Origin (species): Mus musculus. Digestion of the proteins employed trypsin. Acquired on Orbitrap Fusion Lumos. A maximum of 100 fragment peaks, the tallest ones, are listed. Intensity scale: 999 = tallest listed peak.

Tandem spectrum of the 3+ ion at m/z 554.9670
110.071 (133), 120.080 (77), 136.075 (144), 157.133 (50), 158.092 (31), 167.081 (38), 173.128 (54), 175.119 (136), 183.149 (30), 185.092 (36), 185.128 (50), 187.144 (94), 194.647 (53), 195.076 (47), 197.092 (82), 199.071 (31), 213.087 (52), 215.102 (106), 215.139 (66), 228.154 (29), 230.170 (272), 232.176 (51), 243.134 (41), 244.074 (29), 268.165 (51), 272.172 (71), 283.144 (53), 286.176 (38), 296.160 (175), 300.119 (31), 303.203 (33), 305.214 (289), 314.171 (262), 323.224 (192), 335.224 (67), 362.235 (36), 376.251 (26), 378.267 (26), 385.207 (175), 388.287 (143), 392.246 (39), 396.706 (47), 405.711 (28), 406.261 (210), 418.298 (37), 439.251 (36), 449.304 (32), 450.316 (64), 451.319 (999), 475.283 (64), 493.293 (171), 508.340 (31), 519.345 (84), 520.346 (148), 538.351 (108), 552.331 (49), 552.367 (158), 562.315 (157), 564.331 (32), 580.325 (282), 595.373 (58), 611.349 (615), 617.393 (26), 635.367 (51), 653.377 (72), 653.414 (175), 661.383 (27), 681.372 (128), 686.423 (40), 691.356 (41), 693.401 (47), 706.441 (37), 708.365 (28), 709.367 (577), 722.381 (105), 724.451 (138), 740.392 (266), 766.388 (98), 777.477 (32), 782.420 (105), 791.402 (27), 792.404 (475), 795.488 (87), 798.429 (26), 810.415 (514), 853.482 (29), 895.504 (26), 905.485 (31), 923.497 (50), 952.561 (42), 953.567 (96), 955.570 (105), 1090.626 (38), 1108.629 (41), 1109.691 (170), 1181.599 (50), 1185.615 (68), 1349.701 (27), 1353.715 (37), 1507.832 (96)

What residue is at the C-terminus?
K, that is, lysine.

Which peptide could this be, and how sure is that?
[+304.2071]-TSSETLEC[+57.0215]K[+304.2071], 0.99

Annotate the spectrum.
- int. TL-28, 187.14
- int. TL, 215.14
- int. LE, 243.13
- cleaved tag, 305.21
- a1, 378.27
- b1, 406.26
- y1, 451.32
- b2-18, 475.28
- b2, 493.29
- a3, 552.33
- b3-18, 562.32
- b3, 580.33
- y2, 611.35
- a4, 681.37
- b4-18, 691.36
- b4, 709.37
- y3-18, 722.38
- y3, 740.39
- a5, 782.42
- b5-18, 792.40
- b5, 810.42
- y4, 853.48
- a6, 895.50
- b6-18, 905.49
- b6, 923.50

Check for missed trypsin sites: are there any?
No site was missed.

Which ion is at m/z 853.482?
m/z 853.482 represents y4, namely the last 4 residues (LECK), charge 1+.

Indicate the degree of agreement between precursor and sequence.
0.0 ppm, based on a calculated m/z of 554.9670.

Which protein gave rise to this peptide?
Nestin (Nes, Q6P5H2), residues 1417 to 1425.